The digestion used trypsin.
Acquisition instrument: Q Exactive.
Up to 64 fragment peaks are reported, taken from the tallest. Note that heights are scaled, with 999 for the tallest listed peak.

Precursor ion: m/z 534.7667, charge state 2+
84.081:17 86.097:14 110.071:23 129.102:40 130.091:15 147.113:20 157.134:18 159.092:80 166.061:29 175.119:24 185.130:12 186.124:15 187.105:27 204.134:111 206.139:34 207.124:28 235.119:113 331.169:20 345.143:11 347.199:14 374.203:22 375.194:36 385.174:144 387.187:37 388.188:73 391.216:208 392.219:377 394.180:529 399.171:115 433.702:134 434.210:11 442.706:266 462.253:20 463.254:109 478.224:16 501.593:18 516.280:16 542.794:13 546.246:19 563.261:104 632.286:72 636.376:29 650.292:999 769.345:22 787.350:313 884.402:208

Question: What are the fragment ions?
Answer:
- 175.119: y_1
- 563.261: y_4
- 650.292: y_5
- 787.350: y_6
- 394.180: y_6^2
- 884.402: y_7
- 442.706: y_7^2
- 478.224: y_8^2
- 185.130: b_2
- 632.286: y_5-H2O
- 769.345: y_6-H2O
- 385.174: y_6-H2O^2
- 433.702: y_7-H2O^2
- 157.134: a_2
- 207.124: PH-CO internal
- 235.119: PH internal
- 345.143: SEQ internal
- 86.097: imm. L/I
- 110.071: imm. H

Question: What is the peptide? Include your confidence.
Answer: LAPHSEQMR - 99%

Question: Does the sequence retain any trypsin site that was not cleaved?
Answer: It has none.

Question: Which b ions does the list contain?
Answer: b2.

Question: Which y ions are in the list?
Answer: y1, y4, y5, y6, y7 and y8.

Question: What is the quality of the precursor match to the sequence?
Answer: The computed m/z is 534.7664; the error is therefore +0.6 ppm.